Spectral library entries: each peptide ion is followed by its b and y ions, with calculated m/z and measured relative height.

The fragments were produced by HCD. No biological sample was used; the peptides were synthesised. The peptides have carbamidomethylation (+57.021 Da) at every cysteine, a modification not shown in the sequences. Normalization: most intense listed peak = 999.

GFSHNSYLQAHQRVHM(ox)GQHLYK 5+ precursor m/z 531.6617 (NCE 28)
    {147.113, 365} (y1)
    {205.097, 212} (b2)
    {310.176, 277} (y2)
    {453.709, 76} (b8^2)
    {471.579, 95} (y11^3)
    {517.265, 438} (y12^3)
    {540.944, 702} (y13^3)
    {583.630, 557} (y14^3)
    {621.325, 999} (y15^3)
    {630.263, 222} (b6)
    {675.679, 148} (y16^3)
    {742.704, 262} (y18^3)
    {793.326, 335} (b7)
    {810.912, 163} (y13^2)

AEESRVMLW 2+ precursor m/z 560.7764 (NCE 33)
    {201.087, 371} (b2)
    {205.097, 916} (y1)
    {287.135, 16} (b5^2)
    {318.181, 319} (y2)
    {330.130, 21} (b3)
    {336.669, 43} (b6^2)
    {402.189, 14} (b7^2)
    {417.162, 4} (b4)
    {449.222, 15} (y3)
    {458.731, 6} (b8^2)
    {573.263, 196} (b5)
    {672.331, 288} (b6)
    {704.391, 49} (y5)
    {791.423, 322} (y6)
    {803.372, 848} (b7)
    {916.456, 999} (b8)
    {920.466, 847} (y7)
    {1049.508, 58} (y8)

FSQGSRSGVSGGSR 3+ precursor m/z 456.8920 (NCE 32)
    {175.119, 54} (y1)
    {232.117, 33} (y5^2)
    {235.108, 81} (b2)
    {319.172, 26} (y3)
    {376.194, 67} (y4)
    {463.226, 158} (y5)
    {475.244, 45} (y10^2)
    {503.755, 670} (y11^2)
    {567.784, 732} (y12^2)
    {611.300, 999} (y13^2)
    {619.316, 20} (y7)
    {706.348, 48} (y8)

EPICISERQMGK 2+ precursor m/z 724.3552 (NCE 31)
    {147.113, 283} (y1)
    {204.134, 396} (y2)
    {227.103, 137} (b2)
    {335.175, 175} (y3)
    {463.233, 46} (y4)
    {500.217, 86} (b4)
    {554.766, 382} (y9^2)
    {611.308, 156} (y10^2)
    {619.334, 269} (y5)
    {659.834, 451} (y11^2)
    {748.377, 132} (y6)
    {835.409, 999} (y7)
    {948.493, 504} (y8)
    {1108.524, 668} (y9)
    {1221.608, 186} (y10)
    {1244.576, 56} (b10)
    {1301.598, 92} (b11)

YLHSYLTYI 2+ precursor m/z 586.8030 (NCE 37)
    {132.102, 999} (y1)
    {295.165, 416} (y2)
    {414.214, 652} (b3)
    {501.246, 461} (b4)
    {664.309, 221} (b5)

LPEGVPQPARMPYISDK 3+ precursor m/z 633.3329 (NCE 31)
    {147.113, 94} (y1)
    {211.144, 95} (b2)
    {262.140, 66} (y2)
    {340.187, 33} (b3)
    {349.172, 149} (y3)
    {397.208, 36} (b4)
    {462.256, 35} (y4)
    {496.277, 44} (b5)
    {589.305, 110} (y10^2)
    {625.319, 8} (y5)
    {653.335, 23} (y11^2)
    {701.861, 999} (y12^2)
    {718.871, 9} (b13^2)
    {722.372, 38} (y6)
    {751.395, 45} (y13^2)
    {779.906, 405} (y14^2)
    {844.427, 425} (y15^2)
    {853.412, 6} (y7)
    {892.954, 166} (y16^2)
    {1177.603, 137} (y10)
    {1402.715, 50} (y12)

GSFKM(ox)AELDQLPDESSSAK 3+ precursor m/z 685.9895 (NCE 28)
    {145.061, 7} (b2)
    {147.113, 8} (y1)
    {218.150, 2} (y2)
    {305.182, 13} (y3)
    {384.173, 27} (b7^2)
    {392.214, 15} (y4)
    {410.688, 373} (y8^2)
    {420.224, 9} (b4)
    {440.715, 24} (b8^2)
    {467.230, 36} (y9^2)
    {479.246, 29} (y5)
    {498.229, 90} (b9^2)
    {531.259, 3} (y10^2)
    {562.258, 104} (b10^2)
    {567.260, 9} (b5)
    {608.289, 52} (y6)
    {618.800, 67} (b11^2)
    {638.297, 35} (b6)
    {723.316, 61} (y7)
    {767.339, 109} (b7)
    {820.368, 999} (y8)
    {880.423, 83} (b8)
    {933.452, 77} (y9)
    {995.450, 66} (b9)
    {1061.511, 19} (y10)
    {1123.509, 114} (b10)
    {1176.538, 16} (y11)
    {1236.593, 40} (b11)

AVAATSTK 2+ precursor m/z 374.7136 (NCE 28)
    {147.113, 298} (y1)
    {171.113, 288} (b2)
    {242.150, 75} (b3)
    {248.160, 59} (y2)
    {335.193, 27} (y3)
    {339.195, 20} (y7^2)
    {436.240, 103} (y4)
    {507.277, 162} (y5)
    {578.314, 999} (y6)
    {677.383, 25} (y7)

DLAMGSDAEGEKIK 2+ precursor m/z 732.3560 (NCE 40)
    {147.113, 125} (y1)
    {229.118, 999} (b2)
    {260.197, 78} (y2)
    {300.155, 381} (b3)
    {388.292, 146} (y3)
    {445.235, 9} (y8^2)
    {488.751, 20} (y9^2)
    {517.262, 15} (y10^2)
    {517.334, 60} (y4)
    {574.356, 171} (y5)
    {703.398, 66} (y6)
    {774.436, 118} (y7)
    {889.463, 46} (y8)
    {976.495, 60} (y9)
    {1033.516, 221} (y10)
    {1164.557, 62} (y11)
    {1235.594, 34} (y12)

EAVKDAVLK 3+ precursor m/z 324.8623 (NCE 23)
    {130.602, 18} (y2^2)
    {147.113, 694} (y1)
    {180.136, 92} (y3^2)
    {201.087, 24} (b2)
    {260.197, 999} (y2)
    {337.216, 474} (y6^2)
    {359.265, 389} (y3)
    {386.750, 284} (y7^2)
    {422.269, 151} (y8^2)
    {428.250, 27} (b4)
    {430.302, 129} (y4)
    {545.329, 344} (y5)
    {673.424, 121} (y6)